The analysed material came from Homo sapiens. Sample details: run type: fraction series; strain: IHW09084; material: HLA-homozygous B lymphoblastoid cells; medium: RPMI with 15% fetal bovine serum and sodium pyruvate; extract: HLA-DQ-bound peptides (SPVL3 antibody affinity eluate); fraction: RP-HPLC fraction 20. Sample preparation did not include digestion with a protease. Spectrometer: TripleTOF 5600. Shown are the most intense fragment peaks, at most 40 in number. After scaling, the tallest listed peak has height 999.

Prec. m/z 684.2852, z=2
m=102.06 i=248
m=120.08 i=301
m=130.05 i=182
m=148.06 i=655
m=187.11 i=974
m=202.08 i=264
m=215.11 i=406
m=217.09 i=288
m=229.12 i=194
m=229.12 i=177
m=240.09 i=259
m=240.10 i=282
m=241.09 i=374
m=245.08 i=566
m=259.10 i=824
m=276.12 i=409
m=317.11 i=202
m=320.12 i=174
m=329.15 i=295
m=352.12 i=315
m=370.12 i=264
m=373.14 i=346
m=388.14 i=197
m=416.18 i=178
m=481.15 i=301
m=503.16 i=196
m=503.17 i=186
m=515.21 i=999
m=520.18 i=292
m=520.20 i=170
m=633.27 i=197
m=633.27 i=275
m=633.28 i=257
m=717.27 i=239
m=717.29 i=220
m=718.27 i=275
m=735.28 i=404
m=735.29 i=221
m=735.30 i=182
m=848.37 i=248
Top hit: DVNSDGFLDEQE - 99%
Calculated monoisotopic mass: 1366.5525 Da
Cleavages seen: 6 of 11
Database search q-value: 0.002
Protein match: Nucleobindin-2 (NUCB2, P80303)
Precursor neutral mass: 1366.556 Da
Order taken from the database: D1-N3, D5-F7, D9-E10
Peak labels: 120.08 is immonium F, 130.05 is y1-H2O, 148.06 is y1, 187.11 is a2, 202.08 is int NS, 229.12 is int LD, 245.08 is int DE, 259.10 is y2-NH3, 276.12 is y2, 317.11 is int NSD, 320.12 is int DGF, 329.15 is b3, 373.14 is int DEQ, 388.14 is y3-NH3, 416.18 is b4, 503.16 is y4-NH3, 520.18 is y4, 633.27 is y5, 717.29 is b7-H2O, 718.27 is b7-NH3, 735.29 is b7, 848.37 is b8